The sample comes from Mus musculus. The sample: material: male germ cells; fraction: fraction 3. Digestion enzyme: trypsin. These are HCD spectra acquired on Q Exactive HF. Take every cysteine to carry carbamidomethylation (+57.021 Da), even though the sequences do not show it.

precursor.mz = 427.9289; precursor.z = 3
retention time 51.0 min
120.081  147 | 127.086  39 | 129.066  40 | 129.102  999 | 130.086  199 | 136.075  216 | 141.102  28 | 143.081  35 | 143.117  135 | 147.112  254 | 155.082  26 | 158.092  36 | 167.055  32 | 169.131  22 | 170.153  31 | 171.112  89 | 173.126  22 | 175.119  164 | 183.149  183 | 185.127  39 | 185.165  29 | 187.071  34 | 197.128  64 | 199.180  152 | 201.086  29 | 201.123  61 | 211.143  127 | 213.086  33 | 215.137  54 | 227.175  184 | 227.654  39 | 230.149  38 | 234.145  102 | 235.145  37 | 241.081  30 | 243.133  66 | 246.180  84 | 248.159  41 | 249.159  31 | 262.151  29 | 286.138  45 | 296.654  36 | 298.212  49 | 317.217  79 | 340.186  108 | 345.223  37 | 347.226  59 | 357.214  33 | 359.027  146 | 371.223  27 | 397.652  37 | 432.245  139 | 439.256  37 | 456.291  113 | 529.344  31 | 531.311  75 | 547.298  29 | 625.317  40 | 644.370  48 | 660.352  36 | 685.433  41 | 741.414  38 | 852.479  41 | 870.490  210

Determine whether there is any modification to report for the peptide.
Affirmative: deamidation on N9.

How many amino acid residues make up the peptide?
The peptide is 12 residues long.

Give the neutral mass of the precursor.
Subtract 1.00728 from the m/z and multiply the result by 3: 1280.765 Da.

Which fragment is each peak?
129.102 (y1-H2O), 130.086 (y1-NH3), 143.117 (a2), 147.112 (y1), 171.112 (b2), 246.180 (y2), 286.138 (int(VN[Deamidated]A)), 317.217 (y3), 340.186 (int(PLE)), 432.245 (y4), 439.256 (int(PLEV)), 531.311 (y5), 625.317 (int(PLEVN[Deamidated]A)), 660.352 (y6), 852.479 (y8-H2O), 870.490 (y8)

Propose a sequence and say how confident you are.
LGLKPLEVN[Deamidated]AVK
Conf.: near certain

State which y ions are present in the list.
y1, y2, y3, y4, y5, y6 and y8.

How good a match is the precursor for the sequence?
Calculated m/z: 427.9307; error: -4.3 ppm.